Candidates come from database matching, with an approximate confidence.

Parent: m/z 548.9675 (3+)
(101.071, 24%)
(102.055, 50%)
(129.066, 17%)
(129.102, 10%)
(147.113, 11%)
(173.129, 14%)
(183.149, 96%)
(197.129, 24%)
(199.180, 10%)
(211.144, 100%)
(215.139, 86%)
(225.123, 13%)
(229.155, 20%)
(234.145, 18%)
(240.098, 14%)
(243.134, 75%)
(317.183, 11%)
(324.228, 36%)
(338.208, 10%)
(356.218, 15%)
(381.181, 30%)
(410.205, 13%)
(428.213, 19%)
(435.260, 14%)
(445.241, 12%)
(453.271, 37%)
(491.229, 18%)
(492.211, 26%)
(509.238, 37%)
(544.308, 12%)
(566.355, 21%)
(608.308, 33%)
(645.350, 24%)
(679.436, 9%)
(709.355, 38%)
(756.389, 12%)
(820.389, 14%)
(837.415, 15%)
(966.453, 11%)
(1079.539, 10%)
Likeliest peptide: ELLPLLEQTVQM[Oxidation]SK
ID confidence: high
Alternatives: none
Elemental formula: C72H125N17O24S; Monoisotopic mass: 1643.8804 Da; Precursor mass error: +0.2 ppm; Observed mass: 1643.881 Da; Stretches of unproven order: E1-L2
Assigned peaks: 101.071 [imm(Q)], 102.055 [a1], 129.102 [y1-H2O], 147.113 [y1], 183.149 [int(LP-CO)], 211.144 [int(LP)], 215.139 [a2], 225.123 [b2-H2O], 234.145 [y2], 243.134 [b2], 317.183 [y3-CH4SO], 324.228 [int(LLP)], 338.208 [b3-H2O], 356.218 [b3], 381.181 [y3], 410.205 [y7-H2O++], 435.260 [b4-H2O], 445.241 [y4-CH4SO], 453.271 [b4], 491.229 [y4-H2O], 492.211 [y4-NH3], 509.238 [y4], 544.308 [y5-CH4SO], 566.355 [b5], 608.308 [y5], 679.436 [b6], 709.355 [y6], 820.389 [y7-NH3], 837.415 [y7], 966.453 [y8], 1079.539 [y9]

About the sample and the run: Cleaved with trypsin. Precursors were fragmented using HCD; instrument: Q Exactive HF.